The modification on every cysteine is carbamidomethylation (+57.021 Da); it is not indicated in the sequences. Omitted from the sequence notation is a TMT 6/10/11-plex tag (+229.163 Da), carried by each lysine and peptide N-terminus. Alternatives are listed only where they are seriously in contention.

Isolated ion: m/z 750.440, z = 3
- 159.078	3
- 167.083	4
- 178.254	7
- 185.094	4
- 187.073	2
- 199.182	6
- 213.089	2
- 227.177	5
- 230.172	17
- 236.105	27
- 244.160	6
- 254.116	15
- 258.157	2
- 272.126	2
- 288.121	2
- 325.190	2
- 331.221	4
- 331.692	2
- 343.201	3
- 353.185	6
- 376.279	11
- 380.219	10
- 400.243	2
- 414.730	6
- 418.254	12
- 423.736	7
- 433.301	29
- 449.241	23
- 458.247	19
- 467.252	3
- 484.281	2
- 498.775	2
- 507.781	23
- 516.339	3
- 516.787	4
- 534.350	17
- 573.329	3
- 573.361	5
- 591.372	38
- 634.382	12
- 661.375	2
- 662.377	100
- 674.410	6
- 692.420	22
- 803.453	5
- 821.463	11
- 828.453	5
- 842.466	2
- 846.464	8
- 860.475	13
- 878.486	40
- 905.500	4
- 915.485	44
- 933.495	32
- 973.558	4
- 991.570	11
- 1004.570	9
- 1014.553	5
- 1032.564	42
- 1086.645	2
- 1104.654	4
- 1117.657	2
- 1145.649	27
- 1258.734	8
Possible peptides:
* TSPFPSSVLLLGETGTGK	0.99
Share of listed intensity explained: 79%
Source protein: Sigma54 specific transcriptional regulator, Fis family (Dhaf_4608, B8FXK8)
Position in protein: 364-381
Organism: Desulfitobacterium hafniense
Precursor neutral mass: 2248.298 Da
Fragment ions:
376.279	y(1)
433.301	y(2)
534.350	y(3)
591.372	y(4)
692.420	y(5)
821.463	y(6)
878.486	y(7)
991.570	y(8)
1104.654	y(9)
331.221	b(1)
418.254	b(2)
662.377	b(4)
846.464	b(6)
933.495	b(7)
1032.564	b(8)
1145.649	b(9)
1258.734	b(10)
516.339	y(3)-18
573.361	y(4)-18
674.410	y(5)-18
803.453	y(6)-18
860.475	y(7)-18
973.558	y(8)-18
1086.645	y(9)-18
400.243	b(2)-18
828.453	b(6)-18
915.485	b(7)-18
1014.553	b(8)-18
634.382	a(4)
905.500	a(7)
1004.570	a(8)
1117.657	a(9)
159.078	int(TG)
167.083	int(SP-18)
185.094	int(SP)
187.073	int(GE)
199.182	int(LL-28)
227.177	int(LL)
254.116	int(PSS-18)
272.126	int(PSS)
288.121	int(GET)
484.281	int(PSSVL)
230.172	intact tag

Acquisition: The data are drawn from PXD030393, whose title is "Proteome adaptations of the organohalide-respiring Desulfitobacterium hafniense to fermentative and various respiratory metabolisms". Material from Desulfitobacterium hafniense DCB-2 was analysed. Conditions of this sample: strain: DCB-2; material: cells; extract: OFF-Gel peptide fraction; fraction: 07. Peptides were produced with trypsin as the protease. The spectra come from Orbitrap Fusion Lumos, and fragmentation was by HCD.